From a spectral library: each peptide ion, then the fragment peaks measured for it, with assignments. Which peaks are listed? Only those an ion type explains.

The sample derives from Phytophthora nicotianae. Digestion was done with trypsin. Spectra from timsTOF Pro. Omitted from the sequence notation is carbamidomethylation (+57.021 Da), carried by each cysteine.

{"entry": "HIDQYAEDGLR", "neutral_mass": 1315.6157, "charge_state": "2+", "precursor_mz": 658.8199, "peaks": {"345.23": [1, "y3"],"823.40": [2, "y7"],"951.46": [5, "y8"],"1066.48": [18, "y9"],"1179.56": [3, "y10"],"1316.63": [100, "prec"]}}
How sure: very strong

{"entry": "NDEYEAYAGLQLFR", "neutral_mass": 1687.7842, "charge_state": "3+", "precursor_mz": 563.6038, "peaks": {"322.19": [4, "y2"],"359.12": [6, "b3"],"435.27": [17, "y3"],"522.18": [5, "b4"],"537.18": [3, "int DEYE"],"546.31": [4, "y4-NH3"],"651.23": [11, "b5"],"676.42": [31, "y5"],"704.26": [7, "b6-H2O"],"705.24": [15, "b6-NH3"],"716.42": [3, "y6-NH3"],"722.27": [37, "b6"],"733.44": [100, "y6"],"804.48": [66, "y7"],"857.33": [5, "a7"],"868.31": [4, "b7-NH3"],"885.33": [14, "b7"],"967.54": [10, "y8"],"1013.39": [9, "b9"]}}
How sure: very strong